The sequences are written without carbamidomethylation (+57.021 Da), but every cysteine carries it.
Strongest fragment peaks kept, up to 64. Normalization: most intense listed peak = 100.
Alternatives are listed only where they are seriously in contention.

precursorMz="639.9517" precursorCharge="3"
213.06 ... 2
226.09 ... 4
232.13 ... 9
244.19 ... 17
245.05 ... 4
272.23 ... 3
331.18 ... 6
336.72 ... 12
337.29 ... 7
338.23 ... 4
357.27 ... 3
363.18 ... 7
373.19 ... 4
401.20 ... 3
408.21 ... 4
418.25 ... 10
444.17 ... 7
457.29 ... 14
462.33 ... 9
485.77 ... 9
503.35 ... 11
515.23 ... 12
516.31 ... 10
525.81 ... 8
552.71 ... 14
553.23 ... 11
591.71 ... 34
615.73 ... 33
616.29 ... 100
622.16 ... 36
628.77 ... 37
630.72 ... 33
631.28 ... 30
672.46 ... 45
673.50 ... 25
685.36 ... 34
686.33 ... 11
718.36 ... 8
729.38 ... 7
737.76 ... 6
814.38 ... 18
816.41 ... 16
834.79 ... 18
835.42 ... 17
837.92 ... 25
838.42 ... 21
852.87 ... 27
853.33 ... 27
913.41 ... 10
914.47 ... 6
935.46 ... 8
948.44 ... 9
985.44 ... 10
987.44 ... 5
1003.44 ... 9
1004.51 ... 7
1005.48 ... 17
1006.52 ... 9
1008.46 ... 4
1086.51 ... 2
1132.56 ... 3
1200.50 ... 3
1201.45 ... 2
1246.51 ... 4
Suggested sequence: NEEAAGIEVGDDADNSVGR (0.99)
PTMs: none; Monoisotopic mass: 1916.8348 Da; Matched intensity: 36%; Organism: Saccharomyces cerevisiae; Observed mass: 1916.833 Da; Order not shown by the fragments: N1-E2, G6-I7, A13-N15, G18-R19
Peak identities: b2-H2O = 226.09, y2 = 232.13, b2 = 244.19, y3 = 331.18, b3 = 373.19, y4-NH3 = 401.20, y4 = 418.25, b4 = 444.17, b9²⁺ = 457.29, b10²⁺ = 485.77, y10²⁺ = 503.35, b5 = 515.23, y11²⁺ = 552.71, b12-H2O²⁺ = 591.71, b7 = 685.36, b7 M+1 = 686.33, y7 = 718.36, y15²⁺ = 737.76, b8 = 814.38, y8-NH3 = 816.41, y17²⁺ = 837.92, b9 = 913.41, b9 M+1 = 914.47, y9 = 948.44, y10-H2O = 987.44, y10 = 1005.48, y10 M+1 = 1006.52, y11-H2O = 1086.51, b12 = 1200.50, b12 M+1 = 1201.45

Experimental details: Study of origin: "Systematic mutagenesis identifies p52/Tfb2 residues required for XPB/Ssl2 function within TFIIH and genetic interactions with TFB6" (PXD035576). Species: Saccharomyces cerevisiae. Sample conditions: material: Rad3-protein A immunoprecipitate (TFIIH) from whole-cell extract; medium: CSM minus leucine; extract: IgG pull-down, TEV elution, trypsin digest. The digest was prepared with trypsin. The instrument used was Orbitrap Eclipse. Expect fragment mass errors of up to 0.5 m/z.